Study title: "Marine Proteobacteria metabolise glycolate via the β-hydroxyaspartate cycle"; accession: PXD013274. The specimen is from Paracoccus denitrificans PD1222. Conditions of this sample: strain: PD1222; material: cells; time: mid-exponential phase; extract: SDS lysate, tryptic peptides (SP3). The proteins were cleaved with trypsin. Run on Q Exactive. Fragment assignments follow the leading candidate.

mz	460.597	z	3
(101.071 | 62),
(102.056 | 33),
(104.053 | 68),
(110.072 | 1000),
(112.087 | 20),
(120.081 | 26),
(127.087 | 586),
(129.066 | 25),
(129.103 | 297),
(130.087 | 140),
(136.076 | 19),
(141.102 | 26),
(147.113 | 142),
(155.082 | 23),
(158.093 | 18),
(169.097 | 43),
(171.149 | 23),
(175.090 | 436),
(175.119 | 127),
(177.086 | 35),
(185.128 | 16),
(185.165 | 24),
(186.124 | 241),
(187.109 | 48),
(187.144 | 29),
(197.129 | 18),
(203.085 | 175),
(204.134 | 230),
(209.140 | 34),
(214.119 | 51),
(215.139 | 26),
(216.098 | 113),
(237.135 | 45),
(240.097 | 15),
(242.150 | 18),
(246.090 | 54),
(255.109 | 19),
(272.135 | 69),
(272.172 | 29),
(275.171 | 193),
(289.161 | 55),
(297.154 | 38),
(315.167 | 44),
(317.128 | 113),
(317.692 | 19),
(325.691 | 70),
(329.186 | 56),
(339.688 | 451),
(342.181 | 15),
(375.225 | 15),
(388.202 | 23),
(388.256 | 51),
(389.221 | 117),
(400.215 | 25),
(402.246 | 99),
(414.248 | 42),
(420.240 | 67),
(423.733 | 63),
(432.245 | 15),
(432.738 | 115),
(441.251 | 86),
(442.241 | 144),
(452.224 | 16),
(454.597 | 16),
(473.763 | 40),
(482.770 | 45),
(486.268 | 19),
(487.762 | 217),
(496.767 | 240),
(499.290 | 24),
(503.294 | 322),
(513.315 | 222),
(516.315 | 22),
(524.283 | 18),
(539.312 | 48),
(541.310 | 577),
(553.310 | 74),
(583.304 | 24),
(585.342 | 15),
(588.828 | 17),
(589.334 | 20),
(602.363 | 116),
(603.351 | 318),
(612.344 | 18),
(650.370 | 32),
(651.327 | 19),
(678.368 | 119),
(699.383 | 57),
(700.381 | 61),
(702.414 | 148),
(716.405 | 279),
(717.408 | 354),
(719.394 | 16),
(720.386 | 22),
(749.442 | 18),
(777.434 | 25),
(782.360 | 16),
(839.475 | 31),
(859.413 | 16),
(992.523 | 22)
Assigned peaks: 147.113: y1 +K, 204.134: y2 +G, 275.171: y3 +A, 388.256: y4 +I, 516.315: y5 +Q, 603.351: y6 +S, 702.414: y7 +V, 839.475: y8 +H, 420.240: y8²⁺, 612.344: y12²⁺, 272.135: b2 +RD, 442.241: b4 +GL, 541.310: b5 +V, 678.368: b6 +H, 339.688: b6²⁺, 777.434: b7 +V, 389.221: b7²⁺, 432.738: b8²⁺ +S, 992.523: b9 +Q, 496.767: b9²⁺, 553.310: b10²⁺ +I, 588.828: b11²⁺ +A, 129.103: y1-H2O, 130.087: y1-NH3, 186.124: y2-H2O, 187.109: y2-NH3, 499.290: y5-NH3, 255.109: b2-NH3, 524.283: b5-NH3, 423.733: b8-H2O²⁺, 487.762: b9-H2O²⁺, 414.248: a4, 513.315: a5, 650.370: a6, 749.442: a7, 454.597: precursor-H2O³⁺, 129.066: internal AG, 185.128: internal IA, 209.140: internal VH-CO, 216.098: internal SQ, 237.135: internal VH, 242.150: internal QI, 297.154: internal VSQ-H2O, 315.167: internal VSQ, 452.224: internal HVSQ, 101.071: imm(Q), 110.072: imm(H), 112.087: imm(R-NH3), 589.334: b11²⁺ M+1
Ranking:
* RDGLVHVSQIAGK (prob. 0.99)
Modified residues: none | Elemental formula: C59H102N20O18 | Matched intensity: 60% | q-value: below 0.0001 | Observed mass: 1378.769 Da | Residues whose order the peaks leave open: G3-L4